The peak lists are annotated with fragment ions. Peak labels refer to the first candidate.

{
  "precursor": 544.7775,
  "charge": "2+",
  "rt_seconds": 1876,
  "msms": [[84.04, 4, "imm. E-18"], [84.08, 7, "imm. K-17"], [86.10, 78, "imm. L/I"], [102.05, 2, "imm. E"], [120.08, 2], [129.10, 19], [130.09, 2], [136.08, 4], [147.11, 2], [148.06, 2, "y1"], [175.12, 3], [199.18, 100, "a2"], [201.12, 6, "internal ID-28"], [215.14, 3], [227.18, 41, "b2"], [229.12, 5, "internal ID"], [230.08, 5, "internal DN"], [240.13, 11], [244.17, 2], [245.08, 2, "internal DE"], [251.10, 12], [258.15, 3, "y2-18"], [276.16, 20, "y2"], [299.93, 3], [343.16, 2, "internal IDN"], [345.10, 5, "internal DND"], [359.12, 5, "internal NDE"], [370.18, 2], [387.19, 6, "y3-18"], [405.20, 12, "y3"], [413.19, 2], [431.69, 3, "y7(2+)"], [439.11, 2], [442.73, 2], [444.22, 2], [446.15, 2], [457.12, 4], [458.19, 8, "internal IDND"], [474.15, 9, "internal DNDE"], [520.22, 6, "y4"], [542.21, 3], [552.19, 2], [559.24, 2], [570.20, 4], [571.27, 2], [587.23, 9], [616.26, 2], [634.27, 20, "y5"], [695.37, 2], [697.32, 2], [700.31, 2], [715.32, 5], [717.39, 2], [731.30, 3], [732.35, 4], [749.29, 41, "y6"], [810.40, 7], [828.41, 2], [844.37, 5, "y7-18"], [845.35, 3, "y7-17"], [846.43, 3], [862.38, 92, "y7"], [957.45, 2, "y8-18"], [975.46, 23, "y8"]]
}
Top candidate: ILIDNDEKE - 99%
Modifications: none; Calculated mass: 1087.5397 Da; Backbone bonds with an ion: 8 of 8; From protein: Adenine nucleotide transporter bt1 (KIW84_051024, A0A9D4WKY1); Neutral mass: 1087.540 Da; Order not shown by the fragments: none

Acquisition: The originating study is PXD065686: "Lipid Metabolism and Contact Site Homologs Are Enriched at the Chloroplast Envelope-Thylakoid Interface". In terms of species, the sample is from Lathyrus oleraceus. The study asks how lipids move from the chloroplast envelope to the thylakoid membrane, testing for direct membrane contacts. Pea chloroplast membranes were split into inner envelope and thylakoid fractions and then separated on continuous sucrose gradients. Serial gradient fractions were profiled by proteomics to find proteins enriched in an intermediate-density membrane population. Conditions of this sample: material: chloroplast membrane fraction; extract: sucrose gradient membrane fraction, in-gel tryptic digest. Cleavage enzyme: trypsin. The peptides were measured on Orbitrap Eclipse.